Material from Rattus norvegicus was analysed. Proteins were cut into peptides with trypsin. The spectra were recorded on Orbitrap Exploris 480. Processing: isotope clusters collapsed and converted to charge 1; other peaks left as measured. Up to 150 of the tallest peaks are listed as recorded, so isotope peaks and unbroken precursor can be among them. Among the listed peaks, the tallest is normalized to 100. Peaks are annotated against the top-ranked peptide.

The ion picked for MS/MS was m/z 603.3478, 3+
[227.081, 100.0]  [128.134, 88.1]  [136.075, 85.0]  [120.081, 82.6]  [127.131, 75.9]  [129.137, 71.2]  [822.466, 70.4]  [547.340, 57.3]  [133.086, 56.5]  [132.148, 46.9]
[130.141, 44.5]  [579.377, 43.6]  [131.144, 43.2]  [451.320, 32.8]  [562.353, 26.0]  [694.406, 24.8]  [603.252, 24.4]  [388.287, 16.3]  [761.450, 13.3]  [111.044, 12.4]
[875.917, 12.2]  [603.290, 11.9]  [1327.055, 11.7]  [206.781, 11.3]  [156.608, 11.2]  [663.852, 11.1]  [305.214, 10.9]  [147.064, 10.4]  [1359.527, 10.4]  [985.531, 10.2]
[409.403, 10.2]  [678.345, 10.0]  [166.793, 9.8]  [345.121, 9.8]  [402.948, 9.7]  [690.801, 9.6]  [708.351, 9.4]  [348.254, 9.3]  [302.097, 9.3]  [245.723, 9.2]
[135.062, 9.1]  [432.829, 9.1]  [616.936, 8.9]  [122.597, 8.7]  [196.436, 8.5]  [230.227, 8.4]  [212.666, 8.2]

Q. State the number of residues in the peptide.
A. 9 amino acid residues.

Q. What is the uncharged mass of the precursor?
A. That works out to 1807.022 Da: (m/z − 1.00728) × 3.

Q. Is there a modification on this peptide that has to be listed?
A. Yes. Modification entry: a TMTpro tag on the N-terminus and a TMTpro tag on K9.

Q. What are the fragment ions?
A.
451.32 → y1
579.38 → y2
547.34 → b2
694.41 → b3
822.47 → b4
985.53 → b5
562.35 → y2-NH3
120.08 → F immonium
136.08 → Y immonium
305.21 → whole tag
127.13 → reporter
128.13 → reporter
129.14 → reporter
130.14 → reporter
131.14 → reporter
132.15 → reporter

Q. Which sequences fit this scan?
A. (tmtpro)-ELFQYMLQK(tmtpro)
Match confidence: 99%